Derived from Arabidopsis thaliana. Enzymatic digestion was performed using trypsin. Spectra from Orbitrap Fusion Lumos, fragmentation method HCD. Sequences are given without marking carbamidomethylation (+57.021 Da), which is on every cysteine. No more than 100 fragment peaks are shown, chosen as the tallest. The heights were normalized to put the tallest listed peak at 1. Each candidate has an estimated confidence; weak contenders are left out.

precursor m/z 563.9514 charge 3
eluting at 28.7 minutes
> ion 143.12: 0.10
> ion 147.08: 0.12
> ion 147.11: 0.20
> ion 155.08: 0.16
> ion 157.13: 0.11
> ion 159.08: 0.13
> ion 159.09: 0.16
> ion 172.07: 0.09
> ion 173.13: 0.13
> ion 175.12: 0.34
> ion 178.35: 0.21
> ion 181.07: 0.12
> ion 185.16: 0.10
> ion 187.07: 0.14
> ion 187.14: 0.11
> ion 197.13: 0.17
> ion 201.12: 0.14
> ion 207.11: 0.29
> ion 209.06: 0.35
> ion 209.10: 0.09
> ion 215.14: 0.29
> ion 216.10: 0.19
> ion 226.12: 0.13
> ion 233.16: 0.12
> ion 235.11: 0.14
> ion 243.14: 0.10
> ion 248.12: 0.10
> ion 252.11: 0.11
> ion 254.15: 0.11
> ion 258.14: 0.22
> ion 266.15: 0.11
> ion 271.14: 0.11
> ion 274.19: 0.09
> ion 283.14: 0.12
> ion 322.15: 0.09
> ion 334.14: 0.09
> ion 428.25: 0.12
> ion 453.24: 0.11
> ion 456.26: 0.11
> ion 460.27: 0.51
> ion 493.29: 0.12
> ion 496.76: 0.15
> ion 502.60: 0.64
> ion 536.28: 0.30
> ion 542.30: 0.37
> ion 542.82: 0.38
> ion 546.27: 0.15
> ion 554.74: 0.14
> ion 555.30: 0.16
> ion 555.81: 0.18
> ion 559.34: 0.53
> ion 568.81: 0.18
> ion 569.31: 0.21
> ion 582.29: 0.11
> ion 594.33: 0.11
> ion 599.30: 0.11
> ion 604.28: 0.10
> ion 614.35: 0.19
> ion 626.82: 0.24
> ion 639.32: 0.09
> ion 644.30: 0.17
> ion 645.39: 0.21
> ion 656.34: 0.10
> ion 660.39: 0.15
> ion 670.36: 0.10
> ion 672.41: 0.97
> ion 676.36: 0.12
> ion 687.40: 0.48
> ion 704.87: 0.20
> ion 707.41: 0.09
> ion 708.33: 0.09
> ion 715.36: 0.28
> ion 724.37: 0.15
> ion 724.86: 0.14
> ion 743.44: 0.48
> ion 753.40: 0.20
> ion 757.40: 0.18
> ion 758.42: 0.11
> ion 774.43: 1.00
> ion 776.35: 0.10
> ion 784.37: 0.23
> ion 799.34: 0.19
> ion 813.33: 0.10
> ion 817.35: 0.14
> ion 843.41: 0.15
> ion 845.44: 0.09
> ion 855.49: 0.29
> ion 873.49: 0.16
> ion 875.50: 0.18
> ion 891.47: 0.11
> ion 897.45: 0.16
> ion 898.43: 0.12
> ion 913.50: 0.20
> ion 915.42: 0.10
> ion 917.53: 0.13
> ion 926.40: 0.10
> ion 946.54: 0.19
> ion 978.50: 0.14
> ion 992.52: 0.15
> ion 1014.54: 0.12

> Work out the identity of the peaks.
175.12 = y1, 274.19 = y2, 460.27 = y3, 559.34 = y4, 687.40 = y5, 774.43 = y6, 873.49 = y7, 817.35 = b7, 670.36 = y5-NH3, 757.40 = y6-NH3, 428.25 = y7-H2O 2+, 453.24 = b4-H2O, 582.29 = b5-H2O, 799.34 = b7-H2O, 216.10 = a2, 159.09 = imm(W)

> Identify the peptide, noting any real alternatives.
ENKVEGCVSQVWVR (prob. 99%)

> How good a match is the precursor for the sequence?
m/z (calc) = 563.9508; error = +1.1 ppm.

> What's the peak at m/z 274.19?
m/z 274.19: y2, the last 2 residues (VR), charge 1+.

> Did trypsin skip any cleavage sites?
Yes, 1; the enzyme did not cut after K3.

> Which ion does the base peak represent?
The peak at m/z 774.43 belongs to y6, i.e. the last 6 residues (SQVWVR), charge 1+.